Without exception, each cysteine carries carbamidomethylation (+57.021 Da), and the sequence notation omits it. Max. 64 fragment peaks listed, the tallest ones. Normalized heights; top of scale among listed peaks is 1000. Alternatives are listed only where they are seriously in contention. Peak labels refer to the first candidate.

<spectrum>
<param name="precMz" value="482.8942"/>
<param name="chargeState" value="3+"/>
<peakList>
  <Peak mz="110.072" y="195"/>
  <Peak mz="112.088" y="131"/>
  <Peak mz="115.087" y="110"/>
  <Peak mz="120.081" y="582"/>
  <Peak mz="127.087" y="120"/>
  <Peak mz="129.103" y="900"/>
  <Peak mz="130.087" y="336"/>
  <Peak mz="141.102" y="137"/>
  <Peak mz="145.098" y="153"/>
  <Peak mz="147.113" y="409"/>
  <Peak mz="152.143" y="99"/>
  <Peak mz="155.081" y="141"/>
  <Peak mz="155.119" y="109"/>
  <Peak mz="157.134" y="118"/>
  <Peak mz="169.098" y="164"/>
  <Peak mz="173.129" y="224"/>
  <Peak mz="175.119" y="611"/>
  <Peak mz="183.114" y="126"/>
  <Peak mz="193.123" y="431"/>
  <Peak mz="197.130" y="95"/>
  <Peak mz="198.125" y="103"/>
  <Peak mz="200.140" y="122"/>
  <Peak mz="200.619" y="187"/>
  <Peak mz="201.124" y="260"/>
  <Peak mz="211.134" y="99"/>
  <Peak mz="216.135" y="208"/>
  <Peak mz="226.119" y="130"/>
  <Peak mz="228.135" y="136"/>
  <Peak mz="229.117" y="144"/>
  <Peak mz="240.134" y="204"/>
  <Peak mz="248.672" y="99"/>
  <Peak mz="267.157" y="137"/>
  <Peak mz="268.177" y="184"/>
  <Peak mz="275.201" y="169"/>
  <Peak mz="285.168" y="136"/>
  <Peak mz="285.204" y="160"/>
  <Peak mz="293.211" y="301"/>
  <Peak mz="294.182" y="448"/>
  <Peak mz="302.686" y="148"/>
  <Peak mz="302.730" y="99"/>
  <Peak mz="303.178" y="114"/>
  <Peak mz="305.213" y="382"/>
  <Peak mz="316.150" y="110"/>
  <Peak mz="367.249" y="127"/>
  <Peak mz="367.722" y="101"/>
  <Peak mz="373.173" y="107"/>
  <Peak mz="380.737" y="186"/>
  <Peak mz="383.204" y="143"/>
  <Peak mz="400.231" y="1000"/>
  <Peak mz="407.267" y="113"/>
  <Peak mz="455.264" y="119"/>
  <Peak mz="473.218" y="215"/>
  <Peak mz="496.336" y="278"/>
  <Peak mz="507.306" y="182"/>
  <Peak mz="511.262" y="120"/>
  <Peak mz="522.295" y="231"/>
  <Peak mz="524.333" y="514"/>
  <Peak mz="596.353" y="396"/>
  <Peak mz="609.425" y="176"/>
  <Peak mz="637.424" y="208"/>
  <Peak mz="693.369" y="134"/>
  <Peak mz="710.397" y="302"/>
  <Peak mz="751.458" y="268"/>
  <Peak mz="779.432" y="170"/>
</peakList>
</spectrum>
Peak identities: 147.113 (y_1), 294.182 (y_2), 407.267 (y_3), 522.295 (y_4), 779.432 (y_7), 216.135 (b_2), 129.103 (y_1-H2O), 130.087 (y_1-NH3), 198.125 (b_2-H2O), 473.218 (b_5-H3PO4), 120.081 (F immonium)
Leading candidate: SKS(ph)MGPGSLDIFK 80%; or S(ph)KSMGPGSLDIFK 15%
Too few site-determining ions to place the modification firmly.

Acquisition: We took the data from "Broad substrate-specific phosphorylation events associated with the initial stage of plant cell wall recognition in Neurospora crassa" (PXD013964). The sample derives from Neurospora crassa. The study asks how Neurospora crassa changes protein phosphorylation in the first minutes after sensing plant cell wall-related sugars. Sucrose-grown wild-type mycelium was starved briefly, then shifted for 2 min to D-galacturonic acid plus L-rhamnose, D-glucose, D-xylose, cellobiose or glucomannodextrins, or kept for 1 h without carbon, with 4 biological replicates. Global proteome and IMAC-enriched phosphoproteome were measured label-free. Sample details: strain: FGSC 2489; genotype: wild type; medium: Vogel's salts, pre-grown on 2% sucrose; treatment: D-xylose; dose: 2 mM; time: 2 minute; extract: IMAC phosphopeptide enrichment. Digestion enzyme: trypsin. What were the spectra measured on? Q Exactive.